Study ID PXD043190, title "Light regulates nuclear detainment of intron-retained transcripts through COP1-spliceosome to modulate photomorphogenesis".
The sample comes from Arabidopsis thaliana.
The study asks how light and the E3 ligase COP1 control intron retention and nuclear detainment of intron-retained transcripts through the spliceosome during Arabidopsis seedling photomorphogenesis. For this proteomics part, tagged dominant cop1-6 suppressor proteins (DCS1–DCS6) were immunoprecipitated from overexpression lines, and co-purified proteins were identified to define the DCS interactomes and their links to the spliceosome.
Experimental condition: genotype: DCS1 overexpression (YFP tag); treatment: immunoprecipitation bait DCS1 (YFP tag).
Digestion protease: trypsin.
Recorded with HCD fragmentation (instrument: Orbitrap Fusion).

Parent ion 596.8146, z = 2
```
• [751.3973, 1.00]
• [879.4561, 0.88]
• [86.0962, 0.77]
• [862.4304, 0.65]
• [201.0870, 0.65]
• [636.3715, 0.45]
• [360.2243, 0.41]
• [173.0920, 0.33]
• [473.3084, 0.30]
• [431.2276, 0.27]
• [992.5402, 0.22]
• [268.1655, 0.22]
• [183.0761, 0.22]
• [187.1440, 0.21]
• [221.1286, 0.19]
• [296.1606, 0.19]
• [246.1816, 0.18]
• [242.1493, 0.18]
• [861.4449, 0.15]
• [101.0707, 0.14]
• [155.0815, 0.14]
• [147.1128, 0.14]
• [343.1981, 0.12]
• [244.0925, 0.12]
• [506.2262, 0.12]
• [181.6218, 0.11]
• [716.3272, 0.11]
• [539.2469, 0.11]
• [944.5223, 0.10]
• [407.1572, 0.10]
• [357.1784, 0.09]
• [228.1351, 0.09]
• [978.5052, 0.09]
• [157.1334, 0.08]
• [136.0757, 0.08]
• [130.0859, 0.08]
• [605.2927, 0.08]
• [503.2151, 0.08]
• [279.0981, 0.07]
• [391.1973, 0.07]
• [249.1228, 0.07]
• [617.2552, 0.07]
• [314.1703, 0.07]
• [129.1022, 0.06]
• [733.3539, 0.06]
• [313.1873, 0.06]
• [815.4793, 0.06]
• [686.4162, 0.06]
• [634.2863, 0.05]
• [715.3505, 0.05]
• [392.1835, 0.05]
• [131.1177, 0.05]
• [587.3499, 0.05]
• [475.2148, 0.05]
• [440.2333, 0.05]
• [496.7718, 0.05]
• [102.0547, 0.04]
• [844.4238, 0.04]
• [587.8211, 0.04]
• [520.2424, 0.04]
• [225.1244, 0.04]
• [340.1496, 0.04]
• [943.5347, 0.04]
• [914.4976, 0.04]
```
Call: EAIQDYLNVK
Estimated confidence: confident
Runners-up: none close
Theoretical neutral mass: 1191.6136 Da; Precursor error: +0.9 ppm; Matched intensity: 79%; Precursor neutral mass: 1191.615 Da; Specificity: one end was not made by the enzyme; Residues the ladder does not order: E1-A2
Peaks accounted for: 86.10 -> L/I immonium, 101.07 -> Q immonium, 102.05 -> a1+, 129.10 -> y1-H2O+, 130.09 -> y1-NH3+, 136.08 -> Y immonium, 147.11 -> y1+, 173.09 -> a2+, 183.08 -> b2-H2O+, 201.09 -> b2+, 228.14 -> internal LN, 242.15 -> internal IQ, 244.09 -> internal QD, 246.18 -> y2+, 279.10 -> internal DY, 296.16 -> b3-H2O+, 313.19 -> internal AIQ, 314.17 -> b3+, 343.20 -> y3-NH3+, 357.18 -> internal IQD, 360.22 -> y3+, 391.20 -> internal YLN, 392.18 -> internal DYL, 407.16 -> internal QDY, 431.23 -> y7-H2O++, 440.23 -> y7++, 473.31 -> y4+, 496.77 -> y8++, 506.23 -> internal DYLN, 520.24 -> internal IQDY, 539.25 -> b5-H2O+, 636.37 -> y5+, 751.40 -> y6+, 861.44 -> y7-H2O+, 862.43 -> y7-NH3+, 879.46 -> y7+, 992.54 -> y8+